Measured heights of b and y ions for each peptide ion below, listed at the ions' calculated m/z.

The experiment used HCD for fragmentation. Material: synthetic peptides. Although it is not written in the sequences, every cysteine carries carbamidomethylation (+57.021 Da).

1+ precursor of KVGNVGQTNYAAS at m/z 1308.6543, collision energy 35
<pre>
(228.171,48) b2
(285.192,73) b3
(399.235,256) b4
(498.303,999) b5
(525.230,39) y5
(555.325,328) b6
(626.278,72) y6
(683.383,824) b7
(754.337,34) y7
(784.431,520) b8
(811.358,52) y8
(898.474,626) b9
(910.427,80) y9
(1061.537,519) b10
(1081.491,70) y11
(1132.575,537) b11
(1203.612,515) b12
</pre>

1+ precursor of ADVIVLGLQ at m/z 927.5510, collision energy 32
<pre>
(147.076,313) y1
(187.071,23) b2
(260.160,151) y2
(286.140,844) b3
(317.182,82) y3
(399.224,999) b4
(430.266,208) y4
(498.292,482) b5
(529.334,45) y5
(611.376,58) b6
(668.398,201) b7
(781.482,18) b8
</pre>

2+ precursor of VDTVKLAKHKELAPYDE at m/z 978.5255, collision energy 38
<pre>
(148.060,105) y1
(215.103,532) b2
(263.087,232) y2
(316.150,990) b3
(415.219,187) b4
(426.151,236) y3
(523.203,999) y4
(594.241,112) y5
(656.398,464) b6
(727.435,214) b7
(1433.848,309) b13
</pre>

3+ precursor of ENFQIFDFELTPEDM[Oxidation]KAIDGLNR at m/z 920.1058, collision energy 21
<pre>
(244.093,127) b2
(459.267,169) y4
(519.220,144) b4
(632.304,202) b5
(687.838,451) y12++
(738.362,229) y13++
(859.425,174) y15++
(932.959,198) y16++
(990.473,441) y17++
(1064.007,999) y18++
(1120.549,398) y19++
(1184.578,322) y20++
(1258.112,166) y21++
</pre>

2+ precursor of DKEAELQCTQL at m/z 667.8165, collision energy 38
<pre>
(132.102,456) y1
(244.129,550) b2
(260.160,380) y2
(287.129,53) b5++
(343.671,90) b6++
(361.208,111) y3
(373.172,577) b3
(407.701,59) b7++
(444.209,507) b4
(487.716,28) b8++
(521.239,77) y4
(573.251,999) b5
(602.269,25) b10++
(649.297,26) y5
(686.336,642) b6
(814.394,277) b7
(974.425,47) b8
(1075.472,18) b9
</pre>

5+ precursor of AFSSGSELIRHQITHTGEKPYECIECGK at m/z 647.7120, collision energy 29
<pre>
(147.113,114) y1
(204.134,145) y2
(219.113,999) b2
(306.145,146) b3
(364.165,316) y3
(383.665,28) y6++
(493.208,144) y4
(569.920,96) y14+++
(578.244,382) y9++
(593.304,28) b11++
(603.603,54) y15+++
(606.292,131) y5
(608.311,29) b17+++
(641.298,110) y16+++
(642.292,109) y10++
(657.333,32) b12++
(683.984,24) y17+++
(726.375,41) b20+++
(735.324,139) y12++
(766.322,193) y6
(781.704,116) y19+++
(785.847,210) y13++
(819.398,132) y20+++
(854.377,148) y14++
(857.093,99) y21+++
(895.365,154) y7
(900.107,78) y22+++
(904.901,165) y15++
(929.118,110) y23+++
(948.125,285) y24+++
(961.443,63) y16++
(977.136,91) y25+++
(1058.428,58) y8
(1155.481,198) y9
(1469.640,23) y12
</pre>

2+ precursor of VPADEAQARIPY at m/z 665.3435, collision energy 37
<pre>
(182.081,28) y1
(197.128,219) b2
(268.166,37) b3
(279.134,519) y2
(383.193,50) b4
(392.218,35) y3
(469.738,24) b9++
(548.319,108) y4
(615.809,89) y11++
(619.356,216) y5
(747.415,351) y6
(818.452,587) y7
(938.469,105) b9
(947.495,552) y8
(1062.521,787) y9
(1133.559,999) y10
(1230.611,248) y11
</pre>

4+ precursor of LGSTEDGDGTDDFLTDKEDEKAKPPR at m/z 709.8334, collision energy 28
<pre>
(171.113,403) b2
(175.119,109) y1
(258.145,173) b3
(348.729,82) y6++
(369.224,187) y3
(413.251,398) y7++
(470.764,102) y8++
(488.235,69) b5
(558.633,93) y14+++
(568.357,96) y5
(596.976,119) y15+++
(599.333,105) y10++
(635.318,135) y16+++
(656.846,152) y11++
(688.008,431) y18+++
(707.370,403) y12++
(726.350,295) y19+++
(745.357,607) y20+++
(763.912,165) y13++
(783.700,999) y21+++
(826.714,456) y22+++
(837.446,182) y14++
(860.396,379) y23+++
(889.407,214) y24+++
(908.414,463) y25+++
(952.473,159) y16++
(1117.532,136) y20++
</pre>

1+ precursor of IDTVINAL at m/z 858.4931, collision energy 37
<pre>
(229.118,801) b2
(330.166,999) b3
(429.234,171) b4
(745.409,194) y7
</pre>

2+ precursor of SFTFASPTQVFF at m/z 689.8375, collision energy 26
<pre>
(166.086,877) y1
(235.108,183) b2
(313.155,999) y2
(336.155,128) b3
(554.261,176) b5
(738.382,461) y6
(825.414,419) y7
(967.452,288) b9
(1066.520,754) b10
</pre>

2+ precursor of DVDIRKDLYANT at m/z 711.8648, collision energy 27
<pre>
(120.066,68) y1
(215.103,429) b2
(234.108,598) y2
(305.146,177) y3
(330.130,404) b3
(421.722,58) b7++
(443.214,42) b4
(468.209,146) y4
(478.264,38) b8++
(547.304,999) y9++
(559.796,240) b9++
(595.314,504) b10++
(599.315,142) b5
(604.817,195) y10++
(652.336,914) b11++
(654.351,490) y11++
(727.410,135) b6
(824.415,65) y7
(842.437,295) b7
(955.521,367) b8
(980.516,71) y8
(1093.600,35) y9
(1118.584,539) b9
(1189.621,663) b10
(1208.627,133) y10
(1303.664,29) b11
</pre>

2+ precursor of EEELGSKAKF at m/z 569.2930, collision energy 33
<pre>
(166.086,336) y1
(259.092,470) b2
(294.181,315) y2
(319.187,37) y6++
(365.218,145) y3
(375.729,170) y7++
(388.135,347) b3
(440.250,54) y8++
(486.753,148) b9++
(493.313,132) y4
(580.345,178) y5
(637.367,999) y6
(750.451,458) y7
(773.368,36) b7
(844.405,82) b8
(879.493,409) y8
(972.500,75) b9
</pre>

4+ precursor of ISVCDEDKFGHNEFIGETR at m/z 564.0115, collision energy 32
<pre>
(175.119,92) y1
(201.123,349) b2
(276.167,651) y2
(288.161,25) y5++
(361.695,12) y6++
(405.209,65) y3
(460.222,7) b4
(462.231,868) y4
(468.207,9) b12+++
(474.211,7) b8++
(483.238,7) y8++
(511.221,33) b13+++
(517.251,10) y13+++
(551.767,101) y9++
(560.266,21) y14+++
(575.315,547) y5
(580.278,84) y10++
(598.608,25) y15+++
(644.785,24) b11++
(651.951,828) y16+++
(653.812,129) y11++
(684.974,354) y17+++
(713.985,629) y18+++
(717.860,249) y12++
(722.383,564) y6
(766.328,68) b13++
(775.373,216) y13++
(839.895,283) y14++
(851.426,241) y7
(896.404,9) b15++
(897.408,655) y15++
(924.915,16) b16++
(965.469,302) y8
(977.423,999) y16++
(1102.528,45) y9
(1159.549,127) y10
(1306.617,72) y11
</pre>